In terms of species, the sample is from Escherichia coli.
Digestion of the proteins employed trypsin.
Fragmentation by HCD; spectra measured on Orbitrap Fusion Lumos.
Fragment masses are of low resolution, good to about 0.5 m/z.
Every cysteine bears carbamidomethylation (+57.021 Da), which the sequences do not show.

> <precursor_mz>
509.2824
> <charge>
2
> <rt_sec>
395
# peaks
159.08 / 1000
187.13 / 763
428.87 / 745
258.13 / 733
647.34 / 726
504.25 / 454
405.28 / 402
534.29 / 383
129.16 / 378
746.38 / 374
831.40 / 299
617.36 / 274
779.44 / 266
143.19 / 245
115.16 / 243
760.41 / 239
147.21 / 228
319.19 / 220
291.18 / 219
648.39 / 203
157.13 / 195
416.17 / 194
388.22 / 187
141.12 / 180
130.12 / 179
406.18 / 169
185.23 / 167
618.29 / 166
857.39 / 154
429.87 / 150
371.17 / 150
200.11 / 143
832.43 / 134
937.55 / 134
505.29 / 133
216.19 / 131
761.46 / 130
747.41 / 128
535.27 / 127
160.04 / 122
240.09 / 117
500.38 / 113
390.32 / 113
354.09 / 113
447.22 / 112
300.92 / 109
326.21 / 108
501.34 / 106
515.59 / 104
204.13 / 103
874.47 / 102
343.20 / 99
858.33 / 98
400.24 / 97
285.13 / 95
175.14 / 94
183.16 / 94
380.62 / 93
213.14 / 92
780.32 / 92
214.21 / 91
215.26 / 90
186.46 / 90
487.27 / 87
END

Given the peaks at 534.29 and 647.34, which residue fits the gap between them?
Subtraction gives 113.05, which matches the residue mass of leucine or isoleucine (L/I) (113.08).

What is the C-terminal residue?
K, lysine.

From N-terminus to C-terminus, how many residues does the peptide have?
Length: 10 residues.

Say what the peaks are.
- y1 +K, 147.21
- y3 +GD, 319.19
- y4 +K, 447.22
- y5 +S, 534.29
- y6 +L, 647.34
- y7 +L, 760.41
- y8 +A, 831.40
- b2 +GE, 187.13
- b3 +A, 258.13
- b4 +L, 371.17
- y1-H2O, 129.16
- b3-H2O, 240.09
- a2, 159.08
- a4, 343.20
- prec-H2O^2+, 500.38
- y5 isotope, 535.27
- y6 isotope, 648.39
- y7 isotope, 761.46
- y8 isotope, 832.43

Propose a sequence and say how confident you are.
1. GEALLSKGDK (0.99)

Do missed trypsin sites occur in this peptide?
1 found, after K7.